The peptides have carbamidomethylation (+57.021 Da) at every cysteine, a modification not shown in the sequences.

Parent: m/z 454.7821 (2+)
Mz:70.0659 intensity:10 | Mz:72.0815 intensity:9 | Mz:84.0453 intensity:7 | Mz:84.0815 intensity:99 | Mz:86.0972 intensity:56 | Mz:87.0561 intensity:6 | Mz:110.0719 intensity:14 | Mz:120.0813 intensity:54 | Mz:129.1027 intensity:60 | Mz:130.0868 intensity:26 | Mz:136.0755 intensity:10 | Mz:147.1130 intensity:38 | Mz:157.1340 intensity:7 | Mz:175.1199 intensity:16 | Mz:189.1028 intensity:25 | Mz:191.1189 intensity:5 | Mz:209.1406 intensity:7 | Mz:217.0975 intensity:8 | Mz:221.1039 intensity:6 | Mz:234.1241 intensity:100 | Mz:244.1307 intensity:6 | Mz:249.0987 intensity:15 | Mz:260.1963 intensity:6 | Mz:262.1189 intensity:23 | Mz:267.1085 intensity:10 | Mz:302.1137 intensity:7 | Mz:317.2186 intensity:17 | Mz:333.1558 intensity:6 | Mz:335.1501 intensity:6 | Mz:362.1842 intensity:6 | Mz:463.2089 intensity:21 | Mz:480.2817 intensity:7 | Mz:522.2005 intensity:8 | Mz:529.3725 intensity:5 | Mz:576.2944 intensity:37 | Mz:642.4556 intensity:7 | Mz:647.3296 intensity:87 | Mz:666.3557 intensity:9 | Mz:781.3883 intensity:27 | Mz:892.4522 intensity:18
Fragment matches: 147.1130 (y1 +K); 260.1963 (y2 +L); 317.2186 (y3 +G); 529.3725 (y5 +IV); 642.4556 (y6 +I); 267.1085 (b2 +EH); 129.1027 (y1-H2O); 130.0868 (y1-NH3); 249.0987 (b2-H2O); 362.1842 (b3-H2O); 72.0815 (Imm-V); 84.0453 (Imm-E-H2O); 84.0815 (Imm-K-NH3); 86.0972 (Imm-L/I); 110.0719 (Imm-H)
Best hit: EHIIVGLK, secure, 99%
Modifications: none
Molecular formula: C42H73N11O11
Calculated mass: 907.5491 Da
Precursor mass error: +0.6 ppm
Cleavages seen: 5 of 7
Source protein: Saccharopine dehydrogenase [NAD(+), L-lysine-forming] (SMACR_02849, A0A8S8ZV45)
Position in protein: 184-191
Measured neutral mass: 907.550 Da
Residues whose order the peaks leave open: E1-H2, I4-V5

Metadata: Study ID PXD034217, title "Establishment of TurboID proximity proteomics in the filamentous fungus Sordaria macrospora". Organism of origin: Sordaria macrospora. The digesting enzyme was trypsin. Run on Q Exactive HF. Multiply charged fragments may be listed at their singly charged m/z, since the data were charge-deconvoluted.